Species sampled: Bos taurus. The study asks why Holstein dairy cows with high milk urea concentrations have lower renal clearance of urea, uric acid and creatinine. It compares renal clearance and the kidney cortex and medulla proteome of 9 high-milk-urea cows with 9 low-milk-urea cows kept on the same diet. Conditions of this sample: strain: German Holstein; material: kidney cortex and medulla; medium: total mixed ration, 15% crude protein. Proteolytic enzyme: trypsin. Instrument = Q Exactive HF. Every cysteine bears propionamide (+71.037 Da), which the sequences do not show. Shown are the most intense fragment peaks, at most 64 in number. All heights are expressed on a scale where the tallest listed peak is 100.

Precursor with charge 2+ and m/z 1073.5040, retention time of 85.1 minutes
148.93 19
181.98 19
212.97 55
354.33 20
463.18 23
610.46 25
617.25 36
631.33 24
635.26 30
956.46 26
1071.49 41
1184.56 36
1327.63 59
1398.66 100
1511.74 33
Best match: TAFDEAIAE[Methyl]LDTLSEESYK (tentative)
Ions assigned:
mz,ion
1398.66,y12
1327.63,y11
1071.49,y9
1184.56,y10
617.25,b6-H2O
1511.74,y13
635.26,b6
956.46,y8
463.18,internal AFDE